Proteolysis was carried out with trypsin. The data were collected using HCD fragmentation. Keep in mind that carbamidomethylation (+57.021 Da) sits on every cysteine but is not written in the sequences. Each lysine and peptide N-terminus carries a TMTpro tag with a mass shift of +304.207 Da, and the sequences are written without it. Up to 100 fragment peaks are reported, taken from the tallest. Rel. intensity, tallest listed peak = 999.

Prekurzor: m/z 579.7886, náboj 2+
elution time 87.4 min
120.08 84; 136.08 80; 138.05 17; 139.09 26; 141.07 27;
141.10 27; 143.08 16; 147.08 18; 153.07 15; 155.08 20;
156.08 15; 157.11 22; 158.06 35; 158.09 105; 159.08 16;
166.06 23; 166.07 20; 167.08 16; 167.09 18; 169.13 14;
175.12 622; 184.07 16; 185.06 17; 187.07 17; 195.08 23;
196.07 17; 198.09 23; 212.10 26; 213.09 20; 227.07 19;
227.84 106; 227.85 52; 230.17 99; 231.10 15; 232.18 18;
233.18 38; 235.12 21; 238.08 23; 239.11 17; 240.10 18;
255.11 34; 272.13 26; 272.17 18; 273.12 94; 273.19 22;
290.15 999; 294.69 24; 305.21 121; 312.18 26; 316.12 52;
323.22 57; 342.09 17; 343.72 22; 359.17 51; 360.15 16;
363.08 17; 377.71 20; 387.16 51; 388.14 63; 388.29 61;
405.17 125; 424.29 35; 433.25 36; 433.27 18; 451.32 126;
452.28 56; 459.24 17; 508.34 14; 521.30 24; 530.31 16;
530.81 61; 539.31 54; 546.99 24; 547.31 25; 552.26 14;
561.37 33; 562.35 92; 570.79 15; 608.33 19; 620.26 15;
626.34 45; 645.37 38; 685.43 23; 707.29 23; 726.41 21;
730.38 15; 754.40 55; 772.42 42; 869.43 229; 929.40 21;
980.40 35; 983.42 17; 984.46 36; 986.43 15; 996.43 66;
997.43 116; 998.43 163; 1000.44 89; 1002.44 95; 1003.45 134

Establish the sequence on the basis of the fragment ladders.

Given a precursor m/z of 579.7886 and a charge of 2+, the neutral mass equals 1157.563 Da.

Starting from water plus a proton (19.018), the y series reads from the C-terminus:
y1 175.12: +156.10 = R
y2 290.15: +115.03 = D
y3 405.17: +115.02 = D
y5 620.26: +215.09 = a gap that may be N + T, or Q + S (this step gives no order)
y6 707.29: +87.03 = S
What remains between the final y ion and the whole peptide (MH+)? 451.28 = F with the terminal +304.21

Reading the b ions from the N-terminus, with a proton (1.007) as the start:
b1 452.28: +451.27 = F with the terminal +304.21
b2 539.31: +87.03 = S
b3 626.34: +87.03 = S
b4 754.40: +128.06 = Q
b5 869.43: +115.03 = D
b6 984.46: +115.03 = D
Whole peptide (MH+, less water) minus the last b ion: 156.10 = R

The peptide assignment is FSSQDDR, for which the calculated mass is 1157.564 Da.

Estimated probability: 0.99
Annotation:
immonium F	120.08
y1-H2O	157.11
y1-NH3	158.09
y1	175.12
y2-H2O	272.13
y2-NH3	273.12
y2	290.15
whole tag	305.21
y3-H2O	387.16
y3-NH3	388.14
y3	405.17
a1	424.29
b1	452.28
b2-H2O	521.30
b2	539.31
precursor-H2O++	570.79
b3-H2O	608.33
y5	620.26
b3	626.34
y6	707.29
a4	726.41
b4	754.40
b5	869.43
b6	984.46